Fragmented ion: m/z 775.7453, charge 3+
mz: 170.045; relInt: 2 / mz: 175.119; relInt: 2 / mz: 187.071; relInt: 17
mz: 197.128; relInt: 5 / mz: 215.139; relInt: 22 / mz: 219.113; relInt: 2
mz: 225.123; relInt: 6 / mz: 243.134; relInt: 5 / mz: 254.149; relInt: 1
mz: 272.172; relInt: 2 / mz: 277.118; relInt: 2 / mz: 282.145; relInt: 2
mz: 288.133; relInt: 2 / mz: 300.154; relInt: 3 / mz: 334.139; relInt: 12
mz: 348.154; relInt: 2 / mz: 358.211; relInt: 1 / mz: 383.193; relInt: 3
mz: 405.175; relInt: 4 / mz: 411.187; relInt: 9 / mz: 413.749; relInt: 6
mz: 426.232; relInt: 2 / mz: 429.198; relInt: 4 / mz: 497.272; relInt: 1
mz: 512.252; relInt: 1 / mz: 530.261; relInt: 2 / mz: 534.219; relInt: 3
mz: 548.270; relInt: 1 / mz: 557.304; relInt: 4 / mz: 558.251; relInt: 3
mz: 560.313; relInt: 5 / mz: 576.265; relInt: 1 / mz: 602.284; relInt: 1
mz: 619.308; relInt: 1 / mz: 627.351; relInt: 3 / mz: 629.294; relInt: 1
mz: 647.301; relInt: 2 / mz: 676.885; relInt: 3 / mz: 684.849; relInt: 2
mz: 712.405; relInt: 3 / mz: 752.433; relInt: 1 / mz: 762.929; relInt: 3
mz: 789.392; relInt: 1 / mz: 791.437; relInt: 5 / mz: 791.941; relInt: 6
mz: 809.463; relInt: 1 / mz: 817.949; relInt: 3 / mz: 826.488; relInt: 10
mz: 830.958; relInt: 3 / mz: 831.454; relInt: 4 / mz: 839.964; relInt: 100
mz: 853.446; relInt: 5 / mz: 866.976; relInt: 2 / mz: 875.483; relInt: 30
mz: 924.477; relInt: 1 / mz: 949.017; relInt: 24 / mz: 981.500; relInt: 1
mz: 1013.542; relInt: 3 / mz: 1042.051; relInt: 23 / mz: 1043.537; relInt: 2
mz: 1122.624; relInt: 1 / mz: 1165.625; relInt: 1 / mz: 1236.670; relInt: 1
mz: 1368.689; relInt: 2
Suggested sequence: EIGEFAPGTAVALAGDLRPSTPR (very high)
Molecular formula: C102H165N29O33
Error: +0.7 ppm
Share of listed intensity explained: 89%
Cleavages seen: 14 of 22
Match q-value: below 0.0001
Ion assignments: {"175.119": "y1", "187.071": "int. GE", "215.139": "a2", "219.113": "int. FA", "225.123": "b2-H2O", "243.134": "b2", "272.172": "y2", "277.118": "int. EF", "282.145": "b3-H2O", "300.154": "b3", "334.139": "int. GEF", "348.154": "int. EFA", "383.193": "int. PSTP", "405.175": "int. GEFA", "411.187": "b4-H2O", "413.749": "y7++", "426.232": "int. PGTAV", "429.198": "b4", "497.272": "int. PGTAVA", "548.270": "a5", "557.304": "y5", "558.251": "b5-H2O", "576.265": "b5", "619.308": "a6", "627.351": "y12++", "629.294": "b6-H2O", "647.301": "b6", "676.885": "y13++", "712.405": "y14++", "762.929": "y15++", "791.437": "y16++", "791.941": "y16++ isotope", "809.463": "y7-NH3", "826.488": "y7", "830.958": "y17-H2O++", "831.454": "y17-NH3++", "839.964": "y17++", "866.976": "y18-NH3++", "875.483": "y18++", "949.017": "y19++", "1013.542": "y20++", "1042.051": "y21++", "1165.625": "y11-NH3", "1236.670": "y12-NH3"}

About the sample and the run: Sample source (organism): Paracoccus denitrificans SD1. Experimental condition: material: cells. Digested with trypsin. Spectra were acquired by HCD fragmentation; the instrument was Orbitrap Exploris 480.